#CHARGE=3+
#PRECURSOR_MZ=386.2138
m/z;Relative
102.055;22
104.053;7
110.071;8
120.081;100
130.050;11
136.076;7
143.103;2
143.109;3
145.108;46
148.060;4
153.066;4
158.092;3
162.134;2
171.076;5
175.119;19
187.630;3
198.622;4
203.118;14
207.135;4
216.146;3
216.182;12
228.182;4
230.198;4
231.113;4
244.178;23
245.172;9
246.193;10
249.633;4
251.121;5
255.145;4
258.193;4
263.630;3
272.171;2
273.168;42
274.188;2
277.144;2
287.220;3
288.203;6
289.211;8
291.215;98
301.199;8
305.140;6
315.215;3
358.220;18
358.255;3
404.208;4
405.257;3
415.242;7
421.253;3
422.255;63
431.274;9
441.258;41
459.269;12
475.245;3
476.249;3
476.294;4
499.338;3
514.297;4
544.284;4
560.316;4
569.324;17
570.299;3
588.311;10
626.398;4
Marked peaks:
291.22  y1 +K(itraq4)
422.26  y2 +M
569.32  y3 +F
244.18  b1 +(itraq4)-V
358.22  b2 +N
459.27  b3 +T
588.31  b4 +E
274.19  y1-NH3
203.12  y2-NH3++
441.26  b3-H2O
570.30  b4-H2O
216.18  a1
431.27  a3
560.32  a4
102.06  immonium E
104.05  immonium M
120.08  immonium F
145.11  tag ion
Best candidate: (itraq4)-VNTEFMK(itraq4)
Confidence: almost certain, 98%
Could also be: none
Modified residues: an iTRAQ 4-plex tag on the N-terminus and an iTRAQ 4-plex tag on K7
Elemental formula: C46[13C]6H85N11[15N]2O14S
Monoisotopic mass: 1155.6202 Da
Share of listed intensity explained: 66%
Bonds covered: 6 of 6
Observed mass: 1155.620 Da

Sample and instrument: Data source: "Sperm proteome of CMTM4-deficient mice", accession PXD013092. Taxonomy: Mus musculus. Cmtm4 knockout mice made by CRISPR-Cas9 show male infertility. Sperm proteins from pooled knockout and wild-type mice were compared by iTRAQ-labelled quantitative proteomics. Conditions of this sample: material: sperm; itraq mix: Cmtm4 knockout and wild type. The proteins were cleaved with trypsin. Run on Q Exactive.